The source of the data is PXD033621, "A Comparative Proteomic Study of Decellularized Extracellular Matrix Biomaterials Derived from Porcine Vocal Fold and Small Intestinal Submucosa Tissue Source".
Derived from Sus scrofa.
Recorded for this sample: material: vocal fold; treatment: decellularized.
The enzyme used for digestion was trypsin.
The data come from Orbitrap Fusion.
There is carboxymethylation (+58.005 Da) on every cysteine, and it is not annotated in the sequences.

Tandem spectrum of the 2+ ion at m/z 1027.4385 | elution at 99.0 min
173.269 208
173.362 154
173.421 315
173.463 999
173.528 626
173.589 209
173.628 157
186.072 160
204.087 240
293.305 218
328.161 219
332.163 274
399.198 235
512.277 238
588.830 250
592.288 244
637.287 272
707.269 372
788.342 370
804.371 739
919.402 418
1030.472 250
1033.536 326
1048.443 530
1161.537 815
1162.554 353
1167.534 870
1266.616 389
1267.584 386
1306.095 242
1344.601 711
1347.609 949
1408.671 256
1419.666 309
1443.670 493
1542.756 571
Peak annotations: 332.16 is int(PYA) | 592.29 is y(5) | 707.27 is b(6) | 804.37 is y(7) | 919.40 is y(8) | 1048.44 is y(9) | 1161.54 is y(10) | 1347.61 is y(11)
Top hit: VCDPYAWLEDPDSEQTK (0.90)
Modifications: only the fixed ones
Molecular formula: C89H128N20O34S
Intensity explained: 30%
Bond coverage: 6 of 16
Another precursor seems to contribute: GAQAAIVVYDITNEESFAR, charge 2, m/z 1027.51; its peaks: 328.16 is b(4) | 399.20 is b(5) | 1344.60 is y(11) | 1443.67 is y(12)